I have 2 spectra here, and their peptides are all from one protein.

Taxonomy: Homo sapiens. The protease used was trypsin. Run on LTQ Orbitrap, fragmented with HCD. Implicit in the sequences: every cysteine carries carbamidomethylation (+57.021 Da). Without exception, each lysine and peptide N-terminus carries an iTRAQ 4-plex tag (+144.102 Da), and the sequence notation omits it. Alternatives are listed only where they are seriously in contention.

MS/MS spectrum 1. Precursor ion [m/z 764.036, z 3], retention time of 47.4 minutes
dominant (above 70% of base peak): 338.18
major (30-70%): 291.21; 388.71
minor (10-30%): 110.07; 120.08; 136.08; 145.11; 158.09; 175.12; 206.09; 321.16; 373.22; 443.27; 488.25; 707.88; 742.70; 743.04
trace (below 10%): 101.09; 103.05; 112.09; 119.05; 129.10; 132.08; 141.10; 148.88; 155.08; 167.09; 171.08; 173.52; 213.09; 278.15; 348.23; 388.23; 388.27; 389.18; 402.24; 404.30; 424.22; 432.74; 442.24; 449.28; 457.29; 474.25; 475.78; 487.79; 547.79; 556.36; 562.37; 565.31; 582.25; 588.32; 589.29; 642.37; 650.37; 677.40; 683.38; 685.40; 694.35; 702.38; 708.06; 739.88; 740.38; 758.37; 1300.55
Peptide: LDSELKNM[Oxidation]QDMVEDYR (0.85); or LDSELKNMQDM[Oxidation]VEDYR (0.10)
Labelled peaks, assuming the first: imm. R-NH3 112.09, imm. Y 136.08, whole tag 145.11, y1-NH3 158.09, y1 175.12, y2-NH3 321.16, y2 338.18, b2 373.22, b3-H2O 442.24, b6²⁺ 487.79, y4 582.25, b4 589.29, b5 702.38, b10²⁺ 739.88, b10²⁺ isotope 740.38, precursor-CH4SO³⁺ 742.70, precursor-CH4SO³⁺ isotope 743.04

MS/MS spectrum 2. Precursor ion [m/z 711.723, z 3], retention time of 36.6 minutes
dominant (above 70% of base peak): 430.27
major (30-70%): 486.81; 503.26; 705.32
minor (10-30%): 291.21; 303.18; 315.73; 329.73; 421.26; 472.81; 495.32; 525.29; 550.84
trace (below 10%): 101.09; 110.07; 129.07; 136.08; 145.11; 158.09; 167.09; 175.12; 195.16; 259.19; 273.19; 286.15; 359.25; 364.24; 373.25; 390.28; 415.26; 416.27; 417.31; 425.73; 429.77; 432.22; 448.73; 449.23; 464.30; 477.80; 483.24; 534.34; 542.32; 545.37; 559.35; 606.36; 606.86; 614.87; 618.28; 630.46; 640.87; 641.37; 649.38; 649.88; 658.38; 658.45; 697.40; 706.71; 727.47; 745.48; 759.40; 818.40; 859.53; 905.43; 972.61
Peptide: KQISNLQQSISDAEQR (0.99)
Labelled peaks: whole tag 145.11, y1-NH3 158.09, y1 175.12, b2²⁺ 273.19, y2-NH3 286.15, y2 303.18, b3²⁺ 329.73, b4-H2O²⁺ 364.24, b4²⁺ 373.25, b1 417.31, b5-H2O²⁺ 421.26, b5²⁺ 430.27, y3 432.22, b6-H2O²⁺ 477.80, b6²⁺ 486.81, y4 503.26, b7-NH3²⁺ 542.32, b2 545.37, b7²⁺ 550.84, b8-NH3²⁺ 606.36, b8-NH3²⁺ isotope 606.86, b8²⁺ 614.87, y5 618.28, a3 630.46, b9-H2O²⁺ 649.38, b9-NH3²⁺ 649.88, b9²⁺ 658.38, b3 658.45, y6 705.32, b4-H2O 727.47, b4 745.48, y7 818.40, b5 859.53, y8 905.43, b6 972.61

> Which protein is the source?
Keratin, type II cytoskeletal 1 (KRT1, P04264).

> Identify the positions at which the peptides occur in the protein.
LDSELKNMQDMVEDYR (252-267), KQISNLQQSISDAEQR (417-432).

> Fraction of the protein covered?
32 of 644 amino acid residues (5%).